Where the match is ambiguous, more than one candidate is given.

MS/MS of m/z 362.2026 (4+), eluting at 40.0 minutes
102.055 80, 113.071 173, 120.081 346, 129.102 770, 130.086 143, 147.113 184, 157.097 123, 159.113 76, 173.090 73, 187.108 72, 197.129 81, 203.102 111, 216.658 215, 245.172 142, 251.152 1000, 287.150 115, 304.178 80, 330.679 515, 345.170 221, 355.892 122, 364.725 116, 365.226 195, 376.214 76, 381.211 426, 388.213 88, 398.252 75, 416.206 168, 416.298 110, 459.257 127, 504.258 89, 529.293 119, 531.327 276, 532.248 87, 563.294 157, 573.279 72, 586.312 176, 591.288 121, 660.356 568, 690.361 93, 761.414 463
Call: GMRALGVTEDRLK
Estimated probability: 99%
Other contenders: none found
Chemical formula: C60H108N20O19S | Error: -0.5 ppm | Intensity explained: 42% | Backbone bonds with an ion: 8 of 12 | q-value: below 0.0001 | From protein: Mitochondrial proton/calcium exchanger protein (Letm1, Q9Z2I0) | Measured neutral mass: 1444.781 Da | Order not fixed by the main ion series: G1-R3, T8-E9, R11-L12
Peak identities:
102.055 80 "immonium E", 113.071 173 "unknown", 120.081 346 "unknown", 129.102 770 "y1-H2O", 130.086 143 "y1-NH3", 147.113 184 "y1", 157.097 123 "unknown", 159.113 76 "unknown", 173.090 73 "b3^2", 187.108 72 "unknown", 197.129 81 "unknown", 203.102 111 "unknown", 216.658 215 "unknown", 245.172 142 "unknown", 251.152 1000 "unknown", 287.150 115 "unknown", 304.178 80 "unknown", 330.679 515 "unknown", 345.170 221 "b3", 355.892 122 "unknown", 364.725 116 "unknown", 365.226 195 "unknown", 376.214 76 "unknown", 381.211 426 "y6^2", 388.213 88 "a4", 398.252 75 "int RALG", 416.206 168 "b4", 416.298 110 "y3", 459.257 127 "y8^2", 504.258 89 "unknown", 529.293 119 "b5", 531.327 276 "y4", 532.248 87 "unknown", 563.294 157 "unknown", 573.279 72 "unknown", 586.312 176 "b6", 591.288 121 "unknown", 660.356 568 "unknown", 690.361 93 "unknown", 761.414 463 "y6"
Probable co-eluting peptide: FRAESVVPERMK (4+, m/z 362.95): b2 304.178, b4 504.258, y4 563.294, b5 591.288, b6 690.361

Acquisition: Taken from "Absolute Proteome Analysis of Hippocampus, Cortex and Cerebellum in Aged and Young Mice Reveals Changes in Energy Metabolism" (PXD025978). Taxon: Mus musculus. The sample: strain: C57BL/10J; extract: SDS lysate, MED FASP LysC and trypsin digest. The digestion used trypsin. For these measurements the instrument was Q Exactive HF and fragmentation was done by HCD.